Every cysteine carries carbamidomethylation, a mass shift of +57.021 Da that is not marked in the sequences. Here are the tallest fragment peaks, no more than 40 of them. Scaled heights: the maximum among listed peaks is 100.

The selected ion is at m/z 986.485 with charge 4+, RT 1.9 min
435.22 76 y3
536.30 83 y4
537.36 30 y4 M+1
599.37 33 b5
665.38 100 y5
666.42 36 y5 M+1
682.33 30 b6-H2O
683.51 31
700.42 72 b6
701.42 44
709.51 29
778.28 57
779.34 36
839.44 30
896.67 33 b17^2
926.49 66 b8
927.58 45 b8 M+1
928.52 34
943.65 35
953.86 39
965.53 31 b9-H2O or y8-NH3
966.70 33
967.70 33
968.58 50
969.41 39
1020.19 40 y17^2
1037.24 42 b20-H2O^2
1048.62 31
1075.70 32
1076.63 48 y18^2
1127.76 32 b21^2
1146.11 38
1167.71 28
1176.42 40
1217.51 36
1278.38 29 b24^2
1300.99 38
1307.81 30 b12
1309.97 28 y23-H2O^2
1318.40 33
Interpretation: VCPIETPEGPNIGLINSLSVYAQ[Deamidated]TNEYGFLETPYR (less likely); alternatively VCPIETPEGPNIGLINSLSVYAQTN[Deamidated]EYGFLETPYR (less likely); alternatively VCPIETPEGPNIGLINSLSVYAQTNEYGFLETPYR selected as M+1 (less likely); alternatively VCPIETPEGPN[Deamidated]IGLINSLSVYAQTNEYGFLETPYR (less likely)

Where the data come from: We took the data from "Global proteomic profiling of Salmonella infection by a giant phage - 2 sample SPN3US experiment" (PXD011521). Digest: trypsin. Instrument used: LTQ Orbitrap Velos. Fragment tolerance: 0.5 m/z.